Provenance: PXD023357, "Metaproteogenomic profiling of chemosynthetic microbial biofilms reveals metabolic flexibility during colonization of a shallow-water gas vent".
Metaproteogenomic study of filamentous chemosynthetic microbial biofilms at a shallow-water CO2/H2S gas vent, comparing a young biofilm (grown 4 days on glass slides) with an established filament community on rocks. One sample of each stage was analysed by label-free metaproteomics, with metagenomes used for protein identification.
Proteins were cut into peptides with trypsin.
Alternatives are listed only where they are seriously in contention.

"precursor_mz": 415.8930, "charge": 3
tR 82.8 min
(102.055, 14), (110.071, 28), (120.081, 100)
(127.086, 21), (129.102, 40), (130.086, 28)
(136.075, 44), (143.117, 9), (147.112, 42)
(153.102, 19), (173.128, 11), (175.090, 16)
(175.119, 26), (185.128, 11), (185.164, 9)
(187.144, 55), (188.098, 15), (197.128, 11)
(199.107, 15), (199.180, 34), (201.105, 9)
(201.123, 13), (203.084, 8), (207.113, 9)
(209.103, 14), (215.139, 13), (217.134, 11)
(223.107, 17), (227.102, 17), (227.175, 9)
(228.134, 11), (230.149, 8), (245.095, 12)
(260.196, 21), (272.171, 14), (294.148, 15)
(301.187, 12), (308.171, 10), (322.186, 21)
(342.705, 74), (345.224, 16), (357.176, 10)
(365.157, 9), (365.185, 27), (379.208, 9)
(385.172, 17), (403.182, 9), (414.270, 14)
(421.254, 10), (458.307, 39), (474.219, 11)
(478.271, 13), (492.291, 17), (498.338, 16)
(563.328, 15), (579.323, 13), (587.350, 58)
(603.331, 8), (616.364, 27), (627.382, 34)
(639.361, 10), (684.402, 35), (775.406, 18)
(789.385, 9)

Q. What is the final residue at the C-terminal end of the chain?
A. K, that is, lysine.

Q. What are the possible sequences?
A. IAHVAFEIAM[+15.9949]K
Posterior probability: 0.99

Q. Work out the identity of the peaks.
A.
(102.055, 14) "imm. E", (110.071, 28) "imm. H", (120.081, 100) "imm. F"
(127.086, 21) "unknown", (129.102, 40) "y1-H2O", (130.086, 28) "y1-NH3"
(136.075, 44) "unknown", (143.117, 9) "unknown", (147.112, 42) "y1"
(153.102, 19) "unknown", (173.128, 11) "unknown", (175.090, 16) "unknown"
(175.119, 26) "unknown", (185.128, 11) "b2", (185.164, 9) "unknown"
(187.144, 55) "unknown", (188.098, 15) "unknown", (197.128, 11) "unknown"
(199.107, 15) "unknown", (199.180, 34) "unknown", (201.105, 9) "unknown"
(201.123, 13) "unknown", (203.084, 8) "unknown", (207.113, 9) "unknown"
(209.103, 14) "unknown", (215.139, 13) "unknown", (217.134, 11) "unknown"
(223.107, 17) "unknown", (227.102, 17) "unknown", (227.175, 9) "unknown"
(228.134, 11) "unknown", (230.149, 8) "y2-CH4SO", (245.095, 12) "unknown"
(260.196, 21) "unknown", (272.171, 14) "unknown", (294.148, 15) "y2"
(301.187, 12) "y3-CH4SO", (308.171, 10) "internal-AHV", (322.186, 21) "b3"
(342.705, 74) "unknown", (345.224, 16) "unknown", (357.176, 10) "unknown"
(365.157, 9) "unknown", (365.185, 27) "y3", (379.208, 9) "internal-AHVA"
(385.172, 17) "unknown", (403.182, 9) "unknown", (414.270, 14) "y4-CH4SO"
(421.254, 10) "b4", (458.307, 39) "unknown", (474.219, 11) "unknown"
(478.271, 13) "y4", (492.291, 17) "b5", (498.338, 16) "unknown"
(563.328, 15) "unknown", (579.323, 13) "unknown", (587.350, 58) "unknown"
(603.331, 8) "unknown", (616.364, 27) "unknown", (627.382, 34) "unknown"
(639.361, 10) "b6", (684.402, 35) "unknown", (775.406, 18) "unknown"
(789.385, 9) "unknown"

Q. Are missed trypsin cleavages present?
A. None were missed.

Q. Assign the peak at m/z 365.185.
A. At m/z 365.185: y3, corresponding to the last 3 residues (AMK), charge 1+.

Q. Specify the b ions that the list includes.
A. b2, b3, b4, b5 and b6.

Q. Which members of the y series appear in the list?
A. y1, y2, y3 and y4.